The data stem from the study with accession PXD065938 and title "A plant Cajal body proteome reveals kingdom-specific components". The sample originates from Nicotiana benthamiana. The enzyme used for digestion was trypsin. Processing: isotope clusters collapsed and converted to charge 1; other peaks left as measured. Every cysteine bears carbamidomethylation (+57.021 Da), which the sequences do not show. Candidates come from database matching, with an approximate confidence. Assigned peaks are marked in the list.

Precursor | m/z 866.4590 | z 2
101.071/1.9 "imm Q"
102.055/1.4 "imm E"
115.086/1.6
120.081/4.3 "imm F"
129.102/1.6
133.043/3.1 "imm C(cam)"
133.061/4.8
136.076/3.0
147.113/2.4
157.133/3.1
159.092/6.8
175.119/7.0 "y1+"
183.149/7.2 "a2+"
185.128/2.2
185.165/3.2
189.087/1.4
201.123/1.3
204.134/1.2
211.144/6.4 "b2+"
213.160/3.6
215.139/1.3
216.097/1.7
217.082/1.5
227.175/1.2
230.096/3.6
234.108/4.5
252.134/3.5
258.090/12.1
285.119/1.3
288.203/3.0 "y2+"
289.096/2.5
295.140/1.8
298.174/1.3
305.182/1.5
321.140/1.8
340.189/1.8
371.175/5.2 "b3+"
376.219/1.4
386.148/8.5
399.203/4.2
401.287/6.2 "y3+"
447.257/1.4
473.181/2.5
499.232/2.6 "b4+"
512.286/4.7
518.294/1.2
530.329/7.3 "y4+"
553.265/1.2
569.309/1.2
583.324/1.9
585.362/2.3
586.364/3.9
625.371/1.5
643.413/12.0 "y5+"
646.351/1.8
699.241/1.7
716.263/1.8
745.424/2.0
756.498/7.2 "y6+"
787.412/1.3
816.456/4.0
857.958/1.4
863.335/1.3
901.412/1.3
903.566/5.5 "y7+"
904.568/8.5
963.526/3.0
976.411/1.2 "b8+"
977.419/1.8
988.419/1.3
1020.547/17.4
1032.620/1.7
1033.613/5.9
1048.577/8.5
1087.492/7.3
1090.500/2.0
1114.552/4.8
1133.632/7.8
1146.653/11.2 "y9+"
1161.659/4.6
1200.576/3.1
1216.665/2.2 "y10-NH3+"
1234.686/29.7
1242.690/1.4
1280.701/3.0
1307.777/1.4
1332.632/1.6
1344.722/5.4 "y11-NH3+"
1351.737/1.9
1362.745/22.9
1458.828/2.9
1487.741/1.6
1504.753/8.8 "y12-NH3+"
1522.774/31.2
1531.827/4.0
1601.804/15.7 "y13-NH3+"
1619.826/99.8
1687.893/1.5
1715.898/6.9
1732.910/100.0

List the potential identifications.
1. IPCQSNEFILELLR, 0.99

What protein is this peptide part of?
Nucleolar protein 56 (LOC104231436, A0A1U7X774, Nicotiana sylvestris), residues 113 to 126; the same sequence is also encoded elsewhere (other genes: 2).

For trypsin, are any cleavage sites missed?
Zero.

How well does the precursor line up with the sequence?
The calculated m/z comes out at 866.4585, for an error of +0.5 ppm.